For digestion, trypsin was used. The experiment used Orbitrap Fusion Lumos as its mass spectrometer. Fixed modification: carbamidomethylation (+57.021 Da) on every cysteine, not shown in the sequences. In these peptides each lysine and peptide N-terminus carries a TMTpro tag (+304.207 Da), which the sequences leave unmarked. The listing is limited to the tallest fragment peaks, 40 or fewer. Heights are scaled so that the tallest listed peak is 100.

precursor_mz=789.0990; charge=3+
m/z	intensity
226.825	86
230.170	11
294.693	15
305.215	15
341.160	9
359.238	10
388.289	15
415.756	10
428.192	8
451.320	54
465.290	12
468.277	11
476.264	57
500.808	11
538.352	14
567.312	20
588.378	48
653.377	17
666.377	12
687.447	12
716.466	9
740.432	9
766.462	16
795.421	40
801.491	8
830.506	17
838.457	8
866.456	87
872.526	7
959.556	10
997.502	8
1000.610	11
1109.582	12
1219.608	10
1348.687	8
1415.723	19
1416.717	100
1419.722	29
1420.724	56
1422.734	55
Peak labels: y1 451.32; y2 588.38; y2^2 294.69; y3 687.45; y4 801.49; y5 872.53; y6 959.56; b2 567.31; b3 666.38; b4 795.42; b5 866.46; a5 838.46; int. PWG 341.16; int. PWGS 428.19; tag ion 305.22
Matches: {"FDVEAPWGSLSANVHK": 0.99}
PTMs: only the fixed ones
Molecular formula: C96[13C]14H167N23[15N]4O30
Calculated monoisotopic mass: 2364.2723 Da
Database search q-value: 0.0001
Precursor neutral mass: 2364.275 Da